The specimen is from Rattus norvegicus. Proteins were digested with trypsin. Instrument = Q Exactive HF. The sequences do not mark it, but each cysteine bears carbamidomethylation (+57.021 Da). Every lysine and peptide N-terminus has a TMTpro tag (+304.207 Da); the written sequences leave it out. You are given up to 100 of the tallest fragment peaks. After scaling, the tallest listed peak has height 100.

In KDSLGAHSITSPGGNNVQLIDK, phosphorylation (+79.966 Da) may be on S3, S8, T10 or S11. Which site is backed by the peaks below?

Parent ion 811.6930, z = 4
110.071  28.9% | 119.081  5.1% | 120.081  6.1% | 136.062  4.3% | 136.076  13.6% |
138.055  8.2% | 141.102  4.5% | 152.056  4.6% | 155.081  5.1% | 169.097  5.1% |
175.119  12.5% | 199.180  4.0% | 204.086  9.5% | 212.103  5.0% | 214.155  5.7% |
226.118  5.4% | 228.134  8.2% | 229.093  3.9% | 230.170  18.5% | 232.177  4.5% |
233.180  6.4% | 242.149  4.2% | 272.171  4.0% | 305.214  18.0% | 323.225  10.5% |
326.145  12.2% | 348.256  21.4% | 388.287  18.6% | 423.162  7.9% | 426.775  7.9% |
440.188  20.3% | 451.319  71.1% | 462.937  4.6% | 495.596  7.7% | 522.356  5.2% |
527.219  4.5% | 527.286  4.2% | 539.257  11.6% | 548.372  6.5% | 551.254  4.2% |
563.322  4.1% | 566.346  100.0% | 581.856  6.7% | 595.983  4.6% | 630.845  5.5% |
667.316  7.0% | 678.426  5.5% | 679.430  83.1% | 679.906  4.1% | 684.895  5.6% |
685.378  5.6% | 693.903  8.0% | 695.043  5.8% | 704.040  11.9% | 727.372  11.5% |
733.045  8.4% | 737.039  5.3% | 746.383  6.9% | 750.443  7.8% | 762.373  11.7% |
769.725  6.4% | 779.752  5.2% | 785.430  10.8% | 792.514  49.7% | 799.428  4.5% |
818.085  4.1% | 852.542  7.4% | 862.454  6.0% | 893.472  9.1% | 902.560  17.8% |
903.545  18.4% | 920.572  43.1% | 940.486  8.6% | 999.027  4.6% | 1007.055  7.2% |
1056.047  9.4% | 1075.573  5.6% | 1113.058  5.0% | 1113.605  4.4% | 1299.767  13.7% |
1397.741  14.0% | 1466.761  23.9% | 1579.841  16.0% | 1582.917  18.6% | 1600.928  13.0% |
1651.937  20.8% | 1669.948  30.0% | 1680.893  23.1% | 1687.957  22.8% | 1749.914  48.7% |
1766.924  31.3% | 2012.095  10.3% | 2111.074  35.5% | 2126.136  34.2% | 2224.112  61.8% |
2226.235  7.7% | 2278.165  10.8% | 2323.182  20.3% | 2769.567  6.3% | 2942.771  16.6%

The ion evidence from b6²⁺ at 630.845 and b7 at 1397.741 matches a modified S3 and not a modification on S8. When tested against b8³⁺ at 495.596, b6²⁺ at 630.845 and b7 at 1397.741, the placement at S3 holds and the placement at T10 does not. The assignment to S3 agrees with b8³⁺ at 495.596, b6²⁺ at 630.845 and b7 at 1397.741, while the assignment to S11 does not. Site: S3. Peptide: KDS(ph)LGAHSITSPGGNNVQLIDK.

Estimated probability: 0.99
Assignments:
mz,ion
110.071,H immonium
155.081,int PG
212.103,int PGG
214.155,int QL-CO
228.134,int VQ
229.093,int NN
242.149,int QL
305.214,whole tag
326.145,int PGGN
426.775,b2²⁺
440.188,int PGGNN
451.319,y1
495.596,b8³⁺
539.257,int PGGNNV
566.346,y2
581.856,b6-H3PO4²⁺
595.983,b11³⁺
630.845,b6²⁺
679.430,y3
693.903,b8-H3PO4²⁺
750.443,b9-H3PO4²⁺
792.514,y4
799.428,b9²⁺
818.085,b18³⁺
852.542,b2
893.472,b11²⁺
902.560,y5-H2O
903.545,y5-NH3
920.572,y5
999.027,b14²⁺
1007.055,b15-H3PO4²⁺
1056.047,b15²⁺
1113.058,b16²⁺
1113.605,b17-H3PO4²⁺
1299.767,b7-H3PO4
1397.741,b7
1466.761,b8-H2O
1579.841,b9-H2O
1600.928,b10-H3PO4
1680.893,b10-H2O
1687.957,b11-H3PO4
2111.074,b15